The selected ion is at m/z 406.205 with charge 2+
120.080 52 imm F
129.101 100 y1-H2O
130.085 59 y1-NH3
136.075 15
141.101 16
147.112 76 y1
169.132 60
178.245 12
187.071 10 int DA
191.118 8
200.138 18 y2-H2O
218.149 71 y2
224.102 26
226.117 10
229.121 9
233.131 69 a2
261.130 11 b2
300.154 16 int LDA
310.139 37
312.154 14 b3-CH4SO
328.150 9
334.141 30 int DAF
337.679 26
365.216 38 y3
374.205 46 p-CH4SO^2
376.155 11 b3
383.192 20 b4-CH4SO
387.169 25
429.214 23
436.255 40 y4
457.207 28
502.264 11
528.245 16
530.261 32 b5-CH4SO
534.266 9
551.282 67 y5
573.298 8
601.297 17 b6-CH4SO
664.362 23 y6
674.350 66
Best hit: M(+15.99)LDAFAK [99%]
Modifications: oxidation on M1
Formula: C36H58N8O11S
Bonds covered: 6 of 6
Stretches of unproven order: none

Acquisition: The sample was sourced from Pyropia haitanensis. Experimental condition: material: thalli; treatment: desiccation to 5% relative water content. Proteolysis: trypsin. MS2 spectra: HCD, acquired on Orbitrap Fusion Lumos.